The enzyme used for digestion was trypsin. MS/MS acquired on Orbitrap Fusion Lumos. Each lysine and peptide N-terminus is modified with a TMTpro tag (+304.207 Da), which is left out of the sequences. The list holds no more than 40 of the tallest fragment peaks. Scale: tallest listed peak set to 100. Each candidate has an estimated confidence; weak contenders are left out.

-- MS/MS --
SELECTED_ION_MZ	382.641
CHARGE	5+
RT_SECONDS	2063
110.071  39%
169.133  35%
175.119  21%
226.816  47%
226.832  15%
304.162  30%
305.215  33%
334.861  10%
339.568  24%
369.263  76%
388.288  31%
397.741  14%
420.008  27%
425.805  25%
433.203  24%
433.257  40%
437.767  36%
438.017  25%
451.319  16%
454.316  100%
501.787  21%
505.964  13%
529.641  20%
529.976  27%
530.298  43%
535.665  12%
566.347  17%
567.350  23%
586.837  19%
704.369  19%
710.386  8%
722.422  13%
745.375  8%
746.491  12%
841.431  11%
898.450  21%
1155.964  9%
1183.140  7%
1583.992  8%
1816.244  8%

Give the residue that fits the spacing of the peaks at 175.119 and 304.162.
Delta = 129.043; match: glutamate (E) (residue mass 129.043).

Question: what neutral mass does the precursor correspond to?
Using (m/z − 1.00728) × 5, the mass is 1908.169 Da.

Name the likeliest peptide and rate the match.
KLGHKQ(deam)ER (99%)

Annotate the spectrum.
immonium H at 110.071, y1 at 175.119, y2 at 304.162, tag ion at 305.215, y5(3+) at 334.861, b1(2+) at 369.263, b2(2+) at 425.805, y3 at 433.203, y4(2+) at 433.257, b3(2+) at 454.316, y5(2+) at 501.787, y6(2+) at 530.298, y7(2+) at 586.837

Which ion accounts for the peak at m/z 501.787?
That peak, m/z 501.787, is y5(2+): the last 5 residues (HKQER), charge 2+.

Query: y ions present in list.
y1, y2, y3, y4, y5, y6 and y7.

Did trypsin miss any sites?
2 found, after K1 and K5.

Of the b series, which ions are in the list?
b1, b2 and b3.